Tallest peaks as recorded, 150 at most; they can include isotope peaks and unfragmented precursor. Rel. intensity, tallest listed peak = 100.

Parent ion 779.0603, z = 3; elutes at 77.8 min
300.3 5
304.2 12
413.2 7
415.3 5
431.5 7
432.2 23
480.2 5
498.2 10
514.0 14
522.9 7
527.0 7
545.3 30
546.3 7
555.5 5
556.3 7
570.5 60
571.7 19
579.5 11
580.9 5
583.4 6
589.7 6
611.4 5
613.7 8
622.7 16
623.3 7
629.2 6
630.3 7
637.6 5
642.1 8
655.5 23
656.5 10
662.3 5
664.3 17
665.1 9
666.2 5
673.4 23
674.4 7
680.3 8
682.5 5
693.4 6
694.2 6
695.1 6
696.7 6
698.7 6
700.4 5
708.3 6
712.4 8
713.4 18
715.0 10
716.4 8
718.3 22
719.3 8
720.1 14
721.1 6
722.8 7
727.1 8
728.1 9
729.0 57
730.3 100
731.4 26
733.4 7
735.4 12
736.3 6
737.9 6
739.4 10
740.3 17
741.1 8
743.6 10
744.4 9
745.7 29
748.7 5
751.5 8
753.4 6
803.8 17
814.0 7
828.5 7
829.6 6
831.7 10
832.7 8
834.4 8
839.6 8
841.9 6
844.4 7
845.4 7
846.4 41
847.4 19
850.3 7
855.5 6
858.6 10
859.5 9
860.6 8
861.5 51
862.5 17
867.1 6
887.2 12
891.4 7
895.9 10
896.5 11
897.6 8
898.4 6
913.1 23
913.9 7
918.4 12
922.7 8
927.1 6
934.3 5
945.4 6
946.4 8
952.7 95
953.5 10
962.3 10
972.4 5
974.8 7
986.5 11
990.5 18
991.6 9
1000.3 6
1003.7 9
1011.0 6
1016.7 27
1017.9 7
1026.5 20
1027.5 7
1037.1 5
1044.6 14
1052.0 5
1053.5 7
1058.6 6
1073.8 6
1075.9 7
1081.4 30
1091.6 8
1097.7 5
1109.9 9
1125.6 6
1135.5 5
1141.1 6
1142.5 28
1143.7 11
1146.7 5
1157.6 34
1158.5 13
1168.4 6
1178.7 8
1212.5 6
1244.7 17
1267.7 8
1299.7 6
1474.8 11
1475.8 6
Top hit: IPSTVGYQPTLSTEMGQLQER (prob. 0.99)
Modifications: none; Error: +2.8 ppm; Explained intensity: 47%; Bond coverage: 13 of 20; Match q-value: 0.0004; Species: Mesomycoplasma hyopneumoniae; Observed mass: 2334.159 Da
Assignments:
730.3  y6
952.7  b18++
570.5  b11-H2O++
729.0  b14-H2O++
861.5  y7
846.4  b8
1157.6  b11
545.3  y4
1016.7  b19++
731.4  y6 13C
673.4  y5
432.2  y3
718.3  b7
1026.5  b10-H2O
847.4  b8 13C
990.5  y8
862.5  y7 13C
1244.7  b12
514.0  b10-H2O++
1044.6  b10
1158.5  b11 13C
304.2  y2
1474.8  b14
579.5  b11++
895.9  b17++
498.2  b5
991.6  y8 13C
1178.7  y10
719.3  b7 13C
1091.6  y9
712.4  y6-H2O
674.4  y5 13C
1027.5  b10-H2O 13C
844.4  y7-NH3
1475.8  b14 13C
972.4  y8-H2O
480.2  b5-H2O

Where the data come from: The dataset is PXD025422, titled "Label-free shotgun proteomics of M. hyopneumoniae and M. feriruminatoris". The study covers Mesomycoplasma hyopneumoniae 232 and Mycoplasma feriruminatoris. Recorded for this sample: strain: 232; material: cells; medium: Hayflick medium without glucose with 0.5% sodium pyruvate; time: 48 h growth. Protease: trypsin. MS instrument: LTQ Orbitrap Velos | fragmentation: CID. Fragment tolerance: 0.5 m/z.